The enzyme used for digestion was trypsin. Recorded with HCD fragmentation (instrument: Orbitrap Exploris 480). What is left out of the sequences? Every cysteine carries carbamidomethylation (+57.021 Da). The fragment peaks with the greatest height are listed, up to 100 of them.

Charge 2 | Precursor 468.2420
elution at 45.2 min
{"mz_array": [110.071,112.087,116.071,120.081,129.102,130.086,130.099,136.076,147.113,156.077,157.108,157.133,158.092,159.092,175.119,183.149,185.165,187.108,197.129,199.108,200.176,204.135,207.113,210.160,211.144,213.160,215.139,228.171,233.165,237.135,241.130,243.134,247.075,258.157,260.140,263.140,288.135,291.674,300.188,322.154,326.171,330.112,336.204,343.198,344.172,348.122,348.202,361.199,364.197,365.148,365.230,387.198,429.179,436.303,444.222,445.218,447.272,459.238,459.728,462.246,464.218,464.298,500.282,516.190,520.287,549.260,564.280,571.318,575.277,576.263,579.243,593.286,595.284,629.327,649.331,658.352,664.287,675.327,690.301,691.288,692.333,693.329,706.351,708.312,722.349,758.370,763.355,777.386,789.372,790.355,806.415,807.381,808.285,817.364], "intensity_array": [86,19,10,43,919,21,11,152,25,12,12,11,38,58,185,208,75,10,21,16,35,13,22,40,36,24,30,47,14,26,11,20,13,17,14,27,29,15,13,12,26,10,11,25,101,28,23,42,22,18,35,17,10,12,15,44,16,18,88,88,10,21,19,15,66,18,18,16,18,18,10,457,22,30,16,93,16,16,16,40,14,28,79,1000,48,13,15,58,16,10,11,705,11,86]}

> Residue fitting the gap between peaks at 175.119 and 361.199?
The gap amounts to 186.080; the matching residue is tryptophan (W) at residue mass 186.079.

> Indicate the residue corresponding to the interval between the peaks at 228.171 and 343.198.
The residue matching the gap of 115.027 is aspartate (D), residue mass 115.027.

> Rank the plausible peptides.
KVDMTWR
Assignment confidence: 0.99
Lower-ranked matches: -

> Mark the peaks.
175.119 (y1) | 361.199 (y2) | 462.246 (y3) | 593.286 (y4) | 708.312 (y5) | 807.381 (y6) | 228.171 (b2) | 343.198 (b3) | 157.108 (y1-18) | 158.092 (y1-17) | 344.172 (y2-17) | 445.218 (y3-17) | 575.277 (y4-18) | 576.263 (y4-17) | 690.301 (y5-18) | 691.288 (y5-17) | 789.372 (y6-18) | 790.355 (y6-17) | 210.160 (b2-18) | 211.144 (b2-17) | 326.171 (b3-17) | 200.176 (a2) | 459.238 (p-18(2+)) | 459.728 (p-17(2+)) | 247.075 (int. DM) | 260.140 (int. TW-28) | 288.135 (int. TW) | 330.112 (int. DMT-18) | 348.122 (int. DMT) | 112.087 (Imm-R-17) | 159.092 (Imm-W)

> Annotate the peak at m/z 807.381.
That's y6 at m/z 807.381, in other words the last 6 residues (VDMTWR), charge 1+.